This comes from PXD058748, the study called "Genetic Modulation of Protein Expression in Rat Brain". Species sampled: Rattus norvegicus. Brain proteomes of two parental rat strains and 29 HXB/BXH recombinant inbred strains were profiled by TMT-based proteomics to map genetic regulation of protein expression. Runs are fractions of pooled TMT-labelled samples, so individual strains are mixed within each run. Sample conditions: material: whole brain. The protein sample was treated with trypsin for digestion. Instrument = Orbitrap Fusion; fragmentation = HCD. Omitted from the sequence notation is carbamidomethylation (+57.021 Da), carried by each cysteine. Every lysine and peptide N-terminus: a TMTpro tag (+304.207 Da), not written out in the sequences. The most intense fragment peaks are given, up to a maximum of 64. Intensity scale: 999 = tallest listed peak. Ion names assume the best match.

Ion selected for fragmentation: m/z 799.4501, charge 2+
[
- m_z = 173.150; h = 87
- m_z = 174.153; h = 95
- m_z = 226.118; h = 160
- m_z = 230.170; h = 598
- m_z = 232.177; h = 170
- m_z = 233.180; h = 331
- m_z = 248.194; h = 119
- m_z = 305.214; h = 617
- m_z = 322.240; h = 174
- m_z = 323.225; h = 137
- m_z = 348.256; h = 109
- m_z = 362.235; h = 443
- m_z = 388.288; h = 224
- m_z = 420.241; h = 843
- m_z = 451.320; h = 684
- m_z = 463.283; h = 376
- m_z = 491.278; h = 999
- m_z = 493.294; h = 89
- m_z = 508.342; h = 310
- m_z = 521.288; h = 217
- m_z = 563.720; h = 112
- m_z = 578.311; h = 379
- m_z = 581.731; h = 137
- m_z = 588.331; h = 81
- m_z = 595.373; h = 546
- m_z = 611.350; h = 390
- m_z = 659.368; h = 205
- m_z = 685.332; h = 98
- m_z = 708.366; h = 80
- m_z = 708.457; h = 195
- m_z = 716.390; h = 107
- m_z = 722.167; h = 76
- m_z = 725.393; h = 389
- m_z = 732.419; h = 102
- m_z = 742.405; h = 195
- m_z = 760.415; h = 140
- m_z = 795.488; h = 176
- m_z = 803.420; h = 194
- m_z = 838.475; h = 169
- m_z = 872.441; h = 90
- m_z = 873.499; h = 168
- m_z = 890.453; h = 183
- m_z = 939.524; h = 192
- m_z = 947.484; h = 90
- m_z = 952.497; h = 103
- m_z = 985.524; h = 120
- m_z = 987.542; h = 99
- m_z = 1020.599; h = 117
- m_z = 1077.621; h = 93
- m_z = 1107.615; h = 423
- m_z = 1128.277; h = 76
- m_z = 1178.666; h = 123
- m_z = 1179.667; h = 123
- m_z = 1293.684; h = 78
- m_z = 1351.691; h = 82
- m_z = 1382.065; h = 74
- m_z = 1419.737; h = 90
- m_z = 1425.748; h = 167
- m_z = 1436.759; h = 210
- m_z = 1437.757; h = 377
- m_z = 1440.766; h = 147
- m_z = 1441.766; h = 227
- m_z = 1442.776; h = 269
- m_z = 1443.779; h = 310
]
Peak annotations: 451.320 -> y1; 611.350 -> y2; 725.393 -> y3; 838.475 -> y4; 939.524 -> y5; 1107.615 -> y7; 362.235 -> b1; 491.278 -> b2; 588.331 -> b3; 659.368 -> b4; 760.415 -> b5; 873.499 -> b6; 987.542 -> b7; 708.366 -> y3-NH3; 742.405 -> b5-H2O; 463.283 -> a2; 732.419 -> a5; 305.214 -> intact tag
First choice: GEPATLNCK, 0.99
Intensity explained: 39%; Observed mass: 1596.886 Da; Residues whose order the peaks leave open: none